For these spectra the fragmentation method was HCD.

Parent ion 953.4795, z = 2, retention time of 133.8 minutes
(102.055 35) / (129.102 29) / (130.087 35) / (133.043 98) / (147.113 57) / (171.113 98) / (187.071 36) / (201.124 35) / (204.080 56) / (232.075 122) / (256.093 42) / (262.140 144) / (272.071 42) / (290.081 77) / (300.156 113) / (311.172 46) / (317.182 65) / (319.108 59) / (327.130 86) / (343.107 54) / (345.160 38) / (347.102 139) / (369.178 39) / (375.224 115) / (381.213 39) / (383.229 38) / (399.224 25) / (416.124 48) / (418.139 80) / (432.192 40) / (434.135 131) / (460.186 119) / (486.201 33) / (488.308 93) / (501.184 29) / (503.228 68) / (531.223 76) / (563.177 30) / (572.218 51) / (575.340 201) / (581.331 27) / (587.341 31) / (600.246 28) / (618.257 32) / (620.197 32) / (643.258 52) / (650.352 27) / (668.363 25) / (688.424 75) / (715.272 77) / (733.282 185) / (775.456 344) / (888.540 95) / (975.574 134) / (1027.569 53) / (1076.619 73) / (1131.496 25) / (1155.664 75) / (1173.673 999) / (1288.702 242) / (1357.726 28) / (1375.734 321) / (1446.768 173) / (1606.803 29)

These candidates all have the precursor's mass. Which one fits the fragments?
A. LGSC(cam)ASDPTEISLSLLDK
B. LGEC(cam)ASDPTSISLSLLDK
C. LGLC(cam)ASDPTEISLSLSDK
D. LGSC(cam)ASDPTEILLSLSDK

B.

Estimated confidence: confident
Fragment assignments:
- 102.055: imm. E
- 129.102: y1-H2O
- 130.087: y1-NH3
- 133.043: imm. C(cam)
- 147.113: y1
- 171.113: b2
- 187.071: internal-GE
- 201.124: internal-SI
- 204.080: internal-C(cam)A-CO
- 232.075: internal-C(cam)A
- 262.140: y2
- 272.071: internal-EC(cam)-H2O
- 290.081: internal-EC(cam)
- 300.156: b3
- 319.108: internal-C(cam)AS
- 347.102: internal-GEC(cam)
- 375.224: y3
- 399.224: internal-PTSI
- 418.139: internal-GEC(cam)A
- 432.192: a4
- 434.135: internal-C(cam)ASD
- 460.186: b4
- 488.308: y4
- 503.228: a5
- 531.223: b5
- 575.340: y5
- 587.341: y11++
- 600.246: b6-H2O
- 618.257: b6
- 688.424: y6
- 715.272: b7-H2O
- 733.282: b7
- 775.456: y7
- 888.540: y8
- 975.574: y9
- 1076.619: y10
- 1131.496: b11
- 1155.664: y11-H2O
- 1173.673: y11
- 1288.702: y12
- 1357.726: y13-H2O
- 1375.734: y13
- 1446.768: y14
- 1606.803: y15